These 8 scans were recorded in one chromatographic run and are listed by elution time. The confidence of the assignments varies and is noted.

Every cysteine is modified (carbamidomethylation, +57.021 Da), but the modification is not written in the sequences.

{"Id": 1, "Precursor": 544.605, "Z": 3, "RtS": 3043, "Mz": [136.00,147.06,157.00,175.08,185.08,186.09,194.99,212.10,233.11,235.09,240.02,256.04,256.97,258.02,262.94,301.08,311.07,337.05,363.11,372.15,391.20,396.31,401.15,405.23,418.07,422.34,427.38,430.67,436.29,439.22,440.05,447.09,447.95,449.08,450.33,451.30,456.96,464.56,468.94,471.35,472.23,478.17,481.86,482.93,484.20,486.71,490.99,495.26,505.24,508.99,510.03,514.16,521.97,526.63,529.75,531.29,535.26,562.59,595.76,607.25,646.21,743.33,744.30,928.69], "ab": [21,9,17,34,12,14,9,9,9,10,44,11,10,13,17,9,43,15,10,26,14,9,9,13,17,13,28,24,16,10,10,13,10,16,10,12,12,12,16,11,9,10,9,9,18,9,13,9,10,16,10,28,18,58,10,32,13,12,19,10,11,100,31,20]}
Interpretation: EQALFDGQPDLKDR [very high, 99%]
Molecular formula: C70H110N20O25
Calculated mass: 1630.7951 Da
Cleavages seen: 7 of 13
Precursor neutral mass: 1630.793 Da
Cleavage: one end was not made by the enzyme
Ion assignments: 743.33 is y6; 240.02 is b2-H2O; 311.07 is b3-H2O; 175.08 is y1; 531.29 is y4; 744.30 is y6+i; 372.15 is y6²⁺ or b7-H2O²⁺; 595.76 is y10²⁺; 418.07 is y3; 436.29 is y7²⁺ or b8-H2O²⁺; 258.02 is b2; 646.21 is y5; 301.08 is a3; 401.15 is y3-NH3

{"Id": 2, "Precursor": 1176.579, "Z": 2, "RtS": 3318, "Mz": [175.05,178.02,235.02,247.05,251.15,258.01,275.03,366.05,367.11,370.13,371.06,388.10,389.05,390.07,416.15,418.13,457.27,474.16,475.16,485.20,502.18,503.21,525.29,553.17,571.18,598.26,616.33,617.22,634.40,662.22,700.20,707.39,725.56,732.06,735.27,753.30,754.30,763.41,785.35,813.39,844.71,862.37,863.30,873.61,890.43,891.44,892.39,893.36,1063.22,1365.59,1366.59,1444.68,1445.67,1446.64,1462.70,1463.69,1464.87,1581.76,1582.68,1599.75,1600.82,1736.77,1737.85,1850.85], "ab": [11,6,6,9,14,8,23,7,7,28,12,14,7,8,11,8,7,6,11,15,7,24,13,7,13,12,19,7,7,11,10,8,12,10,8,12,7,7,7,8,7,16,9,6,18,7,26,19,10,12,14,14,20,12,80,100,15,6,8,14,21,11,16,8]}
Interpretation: IN[+0.9840]HHLHHPPSSSDEISQFLR [high, 90%]
Molecular formula: C103H154N32O32
Calculated mass: 2351.1407 Da
Cleavages seen: 9 of 19
Precursor neutral mass: 2351.143 Da
Ion assignments: 1462.70 is y13; 892.39 is y7; 503.21 is b4; 1445.67 is y13-NH3; 893.36 is y7+i; 616.33 is b5; 890.43 is b7; 862.37 is a7; 485.20 is b4-H2O; 1599.75 is y14; 1444.68 is y13-H2O; 598.26 is b5-H2O; 1446.64 is y13-NH3+i; 753.30 is b6; 1365.59 is y12; 175.05 is y1; 475.16 is a4; 1736.77 is y15; 732.06 is y13²⁺; 1582.68 is y14-NH3; 735.27 is b6-H2O; 418.13 is y3-NH3; 366.05 is b3; 763.41 is y6; 754.30 is b6+i; 891.44 is b7+i; 617.22 is b5+i; 1581.76 is y14-H2O

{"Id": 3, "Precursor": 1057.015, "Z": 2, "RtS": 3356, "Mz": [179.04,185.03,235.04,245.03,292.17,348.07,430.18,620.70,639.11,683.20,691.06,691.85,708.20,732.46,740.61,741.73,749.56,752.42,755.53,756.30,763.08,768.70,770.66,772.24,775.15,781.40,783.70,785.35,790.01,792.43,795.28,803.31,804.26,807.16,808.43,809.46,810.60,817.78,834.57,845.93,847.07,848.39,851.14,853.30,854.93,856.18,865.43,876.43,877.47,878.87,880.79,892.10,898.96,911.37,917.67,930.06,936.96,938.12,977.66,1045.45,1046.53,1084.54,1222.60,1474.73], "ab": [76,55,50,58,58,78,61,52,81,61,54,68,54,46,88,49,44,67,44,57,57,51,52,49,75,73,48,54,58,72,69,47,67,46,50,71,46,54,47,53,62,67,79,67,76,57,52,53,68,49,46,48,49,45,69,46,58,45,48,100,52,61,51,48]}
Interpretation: ILQPHSQIGAPM[+15.9949]ANPSYLC [moderate, 65%]
Precursor neutral mass: 2112.015 Da
Ion assignments: 1045.45 is b10; 639.11 is y5; 179.04 is y1; 804.26 is b7; 292.17 is y2; 1046.53 is b10+i; 1474.73 is b14

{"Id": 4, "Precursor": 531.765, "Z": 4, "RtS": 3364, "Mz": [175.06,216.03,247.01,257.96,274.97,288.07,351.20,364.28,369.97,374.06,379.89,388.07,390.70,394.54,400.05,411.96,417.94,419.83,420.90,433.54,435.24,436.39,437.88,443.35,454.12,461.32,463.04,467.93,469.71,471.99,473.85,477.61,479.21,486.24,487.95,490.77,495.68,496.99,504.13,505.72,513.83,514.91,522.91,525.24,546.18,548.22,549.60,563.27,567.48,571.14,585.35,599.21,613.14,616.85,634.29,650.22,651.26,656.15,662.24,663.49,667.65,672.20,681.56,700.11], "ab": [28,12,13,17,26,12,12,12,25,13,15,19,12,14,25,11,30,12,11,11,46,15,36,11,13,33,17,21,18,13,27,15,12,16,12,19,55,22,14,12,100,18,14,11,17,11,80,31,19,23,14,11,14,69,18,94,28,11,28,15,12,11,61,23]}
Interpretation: HHLHHPPSSSDEISQFLR [very high, 99%]
Molecular formula: C93H138N30O28
Calculated mass: 2123.0297 Da
Cleavages seen: 11 of 17
Precursor neutral mass: 2123.031 Da
Cleavage: one end was not made by the enzyme
Ion assignments: 650.22 is y5; 616.85 is b11²⁺; 681.56 is b12²⁺; 435.24 is y3; 563.27 is y4; 175.06 is y1; 662.24 is b5; 651.26 is y5+i; 274.97 is b2; 388.07 is b3; 546.18 is y4-NH3; 436.39 is y3+i; 247.01 is a2; 288.07 is y2; 525.24 is b4

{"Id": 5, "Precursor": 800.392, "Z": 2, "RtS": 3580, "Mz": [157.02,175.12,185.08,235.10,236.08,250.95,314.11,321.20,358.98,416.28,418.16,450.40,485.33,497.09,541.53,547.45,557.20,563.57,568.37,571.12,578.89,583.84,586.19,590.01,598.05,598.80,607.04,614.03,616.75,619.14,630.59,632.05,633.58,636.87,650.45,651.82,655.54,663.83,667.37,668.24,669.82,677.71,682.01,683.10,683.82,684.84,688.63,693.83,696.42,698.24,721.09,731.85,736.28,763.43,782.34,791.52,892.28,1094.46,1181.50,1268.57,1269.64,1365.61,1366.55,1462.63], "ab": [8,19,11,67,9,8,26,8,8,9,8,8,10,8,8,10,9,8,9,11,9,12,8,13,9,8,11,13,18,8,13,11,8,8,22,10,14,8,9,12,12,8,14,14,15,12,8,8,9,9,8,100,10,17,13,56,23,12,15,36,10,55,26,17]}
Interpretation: HPPSSSDEISQFLR [very high, 99%]
Molecular formula: C69H106N20O24
Calculated mass: 1598.7689 Da
Cleavages seen: 8 of 13
Precursor neutral mass: 1598.769 Da
Cleavage: one end was not made by the enzyme
Ion assignments: 731.85 is y13²⁺; 235.10 is b2; 791.52 is parent-H2O²⁺; 1365.61 is y12; 1268.57 is y11; 314.11 is b3-H2O; 1366.55 is y12+i; 650.45 is y5; 175.12 is y1; 763.43 is y6; 1462.63 is y13; 683.82 is y12²⁺; 1181.50 is y10; 1094.46 is y9; 1269.64 is y11+i; 418.16 is y3-NH3; 157.02 is y1-H2O

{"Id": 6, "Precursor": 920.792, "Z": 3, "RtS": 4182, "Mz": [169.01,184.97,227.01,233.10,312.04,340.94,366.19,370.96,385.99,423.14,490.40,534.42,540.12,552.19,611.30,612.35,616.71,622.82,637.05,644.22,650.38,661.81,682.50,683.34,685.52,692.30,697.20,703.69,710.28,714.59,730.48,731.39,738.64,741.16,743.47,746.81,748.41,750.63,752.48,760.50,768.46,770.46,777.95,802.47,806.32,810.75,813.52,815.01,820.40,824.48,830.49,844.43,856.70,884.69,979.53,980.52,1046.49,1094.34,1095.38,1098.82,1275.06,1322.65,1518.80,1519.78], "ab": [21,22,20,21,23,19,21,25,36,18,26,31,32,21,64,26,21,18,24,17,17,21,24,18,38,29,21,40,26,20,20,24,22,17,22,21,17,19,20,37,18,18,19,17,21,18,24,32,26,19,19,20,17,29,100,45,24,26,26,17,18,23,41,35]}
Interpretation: EMQYMIAVM[+15.9949]QPVDIDPATVPKPNR at M+1 [moderate, 80%]; else EMQYM[+15.9949]IAVMQPVDIDPATVPKPNR at M+1 [very low, 10%]
Positional isomers that this scan does not fully resolve.
Precursor neutral mass: 2759.354 Da (M+1 peak)
Ion assignments for the leading candidate: 979.53 is y9; 611.30 is y5; 980.52 is y9+i; 1518.80 is y14; 385.99 is y3; 1519.78 is y14+i; 815.01 is y15-H2O²⁺; 692.30 is y6-H2O; 490.40 is y9²⁺; 710.28 is y6; 612.35 is y5+i; 1095.38 is b9-H2O; 1094.34 is y10; 370.96 is b3-H2O; 1322.65 is y12; 233.10 is a2; 661.81 is y12²⁺; 552.19 is b4

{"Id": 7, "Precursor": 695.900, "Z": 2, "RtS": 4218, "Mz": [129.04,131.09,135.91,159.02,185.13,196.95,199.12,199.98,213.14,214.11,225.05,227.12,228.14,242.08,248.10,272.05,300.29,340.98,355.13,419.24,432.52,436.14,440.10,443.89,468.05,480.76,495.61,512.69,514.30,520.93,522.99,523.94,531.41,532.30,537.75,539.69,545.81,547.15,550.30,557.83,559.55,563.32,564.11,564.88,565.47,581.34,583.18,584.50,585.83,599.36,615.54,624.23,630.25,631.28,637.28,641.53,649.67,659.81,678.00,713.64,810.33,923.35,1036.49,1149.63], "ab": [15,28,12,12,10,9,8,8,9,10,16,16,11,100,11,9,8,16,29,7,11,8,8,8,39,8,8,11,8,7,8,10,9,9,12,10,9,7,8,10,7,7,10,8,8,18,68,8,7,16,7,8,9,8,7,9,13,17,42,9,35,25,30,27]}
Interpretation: IQILINLN[+0.9840]GYTK [very high, 98%]
Molecular formula: C64H107N15O19
Calculated mass: 1389.7868 Da
Cleavages seen: 7 of 11
Precursor neutral mass: 1389.785 Da
Ion assignments: 242.08 is b2; 583.18 is y5; 468.05 is y4; 810.33 is y7; 1036.49 is y9; 355.13 is b3; 1149.63 is y10; 923.35 is y8; 581.34 is b5; 225.05 is b2-NH3; 129.04 is y1-H2O; 135.91 is imm(Y); 248.10 is y2; 214.11 is a2; 440.10 is a4; 563.32 is b5-H2O

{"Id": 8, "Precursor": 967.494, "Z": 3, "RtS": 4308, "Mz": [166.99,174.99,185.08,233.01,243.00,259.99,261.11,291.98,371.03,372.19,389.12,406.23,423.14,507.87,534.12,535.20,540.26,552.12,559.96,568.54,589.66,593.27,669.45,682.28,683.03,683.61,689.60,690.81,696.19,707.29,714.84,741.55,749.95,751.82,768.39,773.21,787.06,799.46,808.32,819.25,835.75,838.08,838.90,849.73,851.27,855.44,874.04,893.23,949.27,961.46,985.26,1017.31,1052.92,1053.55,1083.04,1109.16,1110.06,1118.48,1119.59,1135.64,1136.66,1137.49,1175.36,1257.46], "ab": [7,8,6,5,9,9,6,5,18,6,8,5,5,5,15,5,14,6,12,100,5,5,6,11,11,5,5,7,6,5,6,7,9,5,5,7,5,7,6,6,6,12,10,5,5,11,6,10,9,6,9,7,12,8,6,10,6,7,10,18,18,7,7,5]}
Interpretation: EMQYMIAVMQPVDIDPATVPKPNRR at M+1 [high, 90%]
Molecular formula: C126H207N35O37S3
Calculated mass: 2898.4554 Da
Cleavages seen: 8 of 24
Precursor neutral mass: 2899.460 Da (M+1 peak)
Ion assignments: 568.54 is y10²⁺; 371.03 is b3-H2O; 1135.64 is y10; 534.12 is b4-H2O; 1052.92 is y19²⁺; 838.08 is y15²⁺; 682.28 is y12²⁺; 1109.16 is y20²⁺; 243.00 is b2-H2O; 949.27 is b8-NH3; 389.12 is b3; 174.99 is y1; 552.12 is b4; 372.19 is b3-H2O+i; 233.01 is a2

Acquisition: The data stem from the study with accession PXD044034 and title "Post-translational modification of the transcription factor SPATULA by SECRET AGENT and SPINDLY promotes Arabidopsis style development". Sample source (organism): Arabidopsis thaliana. Conditions of this sample: material: inflorescence. Proteolysis: trypsin. Run on Orbitrap Fusion, fragmented with HCD. Fragment masses are of low resolution, good to about 0.5 m/z.